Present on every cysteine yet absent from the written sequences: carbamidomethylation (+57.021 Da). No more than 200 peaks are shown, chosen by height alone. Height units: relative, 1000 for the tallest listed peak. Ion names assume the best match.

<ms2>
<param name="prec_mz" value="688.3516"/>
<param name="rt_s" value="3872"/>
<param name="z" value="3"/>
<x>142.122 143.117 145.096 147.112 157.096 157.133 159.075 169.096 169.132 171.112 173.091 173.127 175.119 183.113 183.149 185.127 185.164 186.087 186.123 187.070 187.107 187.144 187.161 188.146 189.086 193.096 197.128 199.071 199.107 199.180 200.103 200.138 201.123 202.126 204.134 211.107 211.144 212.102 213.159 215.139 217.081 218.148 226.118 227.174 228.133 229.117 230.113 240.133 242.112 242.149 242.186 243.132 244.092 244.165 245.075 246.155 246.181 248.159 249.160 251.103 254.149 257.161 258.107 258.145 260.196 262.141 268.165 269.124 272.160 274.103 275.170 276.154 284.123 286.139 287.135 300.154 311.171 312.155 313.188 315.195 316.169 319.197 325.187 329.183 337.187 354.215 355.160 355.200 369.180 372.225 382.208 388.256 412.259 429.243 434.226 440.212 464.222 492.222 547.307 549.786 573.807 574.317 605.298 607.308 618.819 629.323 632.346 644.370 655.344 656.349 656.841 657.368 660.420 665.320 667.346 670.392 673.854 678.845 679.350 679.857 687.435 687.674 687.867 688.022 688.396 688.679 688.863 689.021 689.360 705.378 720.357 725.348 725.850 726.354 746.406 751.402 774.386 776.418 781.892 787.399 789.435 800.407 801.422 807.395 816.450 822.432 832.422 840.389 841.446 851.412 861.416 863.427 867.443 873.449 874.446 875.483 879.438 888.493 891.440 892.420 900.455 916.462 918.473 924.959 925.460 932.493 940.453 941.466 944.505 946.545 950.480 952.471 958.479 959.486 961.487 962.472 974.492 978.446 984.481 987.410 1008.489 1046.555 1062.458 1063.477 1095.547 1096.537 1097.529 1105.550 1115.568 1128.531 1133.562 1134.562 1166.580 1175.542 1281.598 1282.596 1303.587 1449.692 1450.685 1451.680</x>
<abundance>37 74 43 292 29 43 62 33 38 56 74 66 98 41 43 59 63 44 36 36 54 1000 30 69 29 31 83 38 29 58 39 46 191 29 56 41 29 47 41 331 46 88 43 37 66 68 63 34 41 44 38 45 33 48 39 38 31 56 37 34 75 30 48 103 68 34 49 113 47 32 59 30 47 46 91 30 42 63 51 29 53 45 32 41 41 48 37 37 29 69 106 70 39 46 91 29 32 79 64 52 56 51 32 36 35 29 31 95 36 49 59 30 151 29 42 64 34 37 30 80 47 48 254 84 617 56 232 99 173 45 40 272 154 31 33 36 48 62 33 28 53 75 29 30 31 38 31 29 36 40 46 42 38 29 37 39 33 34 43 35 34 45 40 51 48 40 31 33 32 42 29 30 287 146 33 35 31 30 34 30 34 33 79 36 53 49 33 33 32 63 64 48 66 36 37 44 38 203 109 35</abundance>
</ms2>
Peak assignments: [(147.112, "y1"), (275.170, "y2"), (388.256, "y3"), (574.317, "y5"), (958.479, "y9"), (1095.547, "y10"), (1166.580, "y11"), (1281.598, "y12"), (1449.692, "y14"), (725.348, "y14²⁺"), (781.892, "y15²⁺"), (832.422, "y16²⁺"), (924.959, "y19²⁺"), (215.139, "b2"), (272.160, "b3"), (329.183, "b4"), (1105.550, "b12"), (257.161, "y2-H2O"), (258.145, "y2-NH3"), (941.466, "y9-NH3"), (197.128, "b2-H2O"), (254.149, "b3-H2O"), (311.171, "b4-H2O"), (382.208, "b5-H2O"), (950.480, "b11-H2O"), (678.845, "b15-H2O²⁺"), (187.144, "a2"), (244.165, "a3"), (143.117, "int(IG-CO)"), (145.096, "int(AT-CO)"), (159.075, "int(AD-CO)"), (169.096, "int(PA)"), (171.112, "int(IG)"), (173.091, "int(AT)"), (183.149, "int(LP-CO)"), (186.087, "int(GGA)"), (187.070, "int(AD)"), (189.086, "int(TD-CO)"), (199.071, "int(TD-H2O)"), (201.123, "int(DL-CO)"), (211.144, "int(LP)"), (212.102, "int(GAT-H2O)"), (217.081, "int(TD)"), (228.133, "int(IGG)"), (229.117, "int(DL)"), (230.113, "int(GAT)"), (242.149, "int(LQ)"), (258.107, "int(ADA)"), (284.123, "int(PAD)"), (287.135, "int(GGAT)"), (300.154, "int(ADL)"), (355.160, "int(PADA)"), (492.222, "int(PADAH)"), (188.146, "a2 13C"), (202.126, "int(DL-CO) 13C"), (679.350, "b15-H2O²⁺ 13C"), (725.850, "y14²⁺ 13C"), (726.354, "y14²⁺ 13C2"), (925.460, "y19²⁺ 13C"), (959.486, "y9 13C"), (1282.596, "y12 13C"), (1450.685, "y14 13C"), (1451.680, "y14 13C2")]
Ranked matches: {"TIGGATLPADAHPATDADLQK": 0.99}
Modifications: none
Theoretical neutral mass: 2062.0331 Da
Error: -0.1 ppm
Bond coverage: 14 of 20
Neutral mass: 2062.033 Da

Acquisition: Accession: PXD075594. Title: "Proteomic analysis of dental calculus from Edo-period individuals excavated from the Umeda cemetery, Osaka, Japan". The peptides come from proteins digested with trypsin. MS instrument: Q Exactive Plus | fragmentation: HCD.